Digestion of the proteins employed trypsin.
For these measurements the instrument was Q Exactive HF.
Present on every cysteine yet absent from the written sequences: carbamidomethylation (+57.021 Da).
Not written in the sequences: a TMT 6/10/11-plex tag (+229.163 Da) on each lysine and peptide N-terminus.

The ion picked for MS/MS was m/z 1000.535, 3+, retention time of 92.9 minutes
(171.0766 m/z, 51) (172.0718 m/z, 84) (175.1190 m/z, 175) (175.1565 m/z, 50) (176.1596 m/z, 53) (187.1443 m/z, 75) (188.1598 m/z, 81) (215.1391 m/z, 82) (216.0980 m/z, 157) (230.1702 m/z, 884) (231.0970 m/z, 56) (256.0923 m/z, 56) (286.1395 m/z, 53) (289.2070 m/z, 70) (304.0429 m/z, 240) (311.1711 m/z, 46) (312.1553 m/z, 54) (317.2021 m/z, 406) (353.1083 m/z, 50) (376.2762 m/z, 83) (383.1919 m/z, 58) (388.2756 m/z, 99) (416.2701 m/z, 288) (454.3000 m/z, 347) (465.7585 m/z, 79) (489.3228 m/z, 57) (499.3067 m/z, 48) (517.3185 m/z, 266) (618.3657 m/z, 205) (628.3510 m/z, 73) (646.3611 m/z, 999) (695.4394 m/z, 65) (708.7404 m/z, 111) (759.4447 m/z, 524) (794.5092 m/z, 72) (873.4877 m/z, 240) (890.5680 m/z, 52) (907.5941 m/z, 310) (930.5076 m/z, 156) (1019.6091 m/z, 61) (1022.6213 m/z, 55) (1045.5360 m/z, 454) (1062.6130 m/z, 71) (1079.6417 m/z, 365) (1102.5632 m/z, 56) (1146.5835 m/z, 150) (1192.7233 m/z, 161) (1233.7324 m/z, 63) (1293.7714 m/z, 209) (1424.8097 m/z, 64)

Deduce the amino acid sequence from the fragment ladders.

Converting the precursor at m/z 1000.535 (3+) to neutral mass gives 2998.583 Da.

In the y series, reading runs from the C-terminus and begins at water plus a proton (19.018):
y1 175.1190: +156.1012 = R
y3 695.4394: +520.3204 = possibly K(+229.16) + Y (order not shown)
y4 794.5092: +99.0698 = V
y5 907.5941: +113.0849 = L/I
y6 1022.6213: +115.0272 = D
y7 1079.6417: +57.0204 = G
y8 1192.7233: +113.0816 = L/I
y9 1293.7714: +101.0481 = T
y10 1424.8097: +131.0383 = M
What is left from the last y ion to MH+: 1574.78 = an unresolved gap

b ladder, starting at 1.007 for a proton, read from the N-terminus:
b1 317.2021: +316.1948 = S with the terminal +229.16
b2 416.2701: +99.0680 = V
b3 517.3185: +101.0484 = T
b4 646.3611: +129.0426 = E
b5 759.4447: +113.0836 = L/I
b6 873.4877: +114.0430 = N
b7 930.5076: +57.0199 = G
b8 1045.5360: +115.0284 = D
b9 1146.5835: +101.0475 = T

b 1146.5835 plus y 1424.8097 differs from the neutral mass plus two protons by 429.20 = an unresolved gap

Combined: SVTELNGDT[gap 429.20]MTLGDLV[gap 520.3204]R. These steps give only the mass of each gap. Any L could be I.

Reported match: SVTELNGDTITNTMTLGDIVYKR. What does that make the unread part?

429.20 = ITNT (calculated 429.222)
520.3204 = YK(tmt) (calculated 520.321)
Calculated mass 2998.605 Da; observed 2998.583 Da.

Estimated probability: 0.90
Fragment ions:
175.12 → y1
695.44 → y3
794.51 → y4
907.59 → y5
454.30 → y5 2+
1022.62 → y6
1079.64 → y7
1192.72 → y8
1293.77 → y9
1424.81 → y10
317.20 → b1
416.27 → b2
517.32 → b3
646.36 → b4
759.44 → b5
873.49 → b6
930.51 → b7
1045.54 → b8
1146.58 → b9
890.57 → y5-NH3
1062.61 → y7-NH3
499.31 → b3-H2O
628.35 → b4-H2O
289.21 → a1
388.28 → a2
489.32 → a3
618.37 → a4
172.07 → internal NG
187.14 → internal TI-CO
215.14 → internal TI
216.10 → internal TN
231.10 → internal TE
286.14 → internal LGD
230.17 → tag ion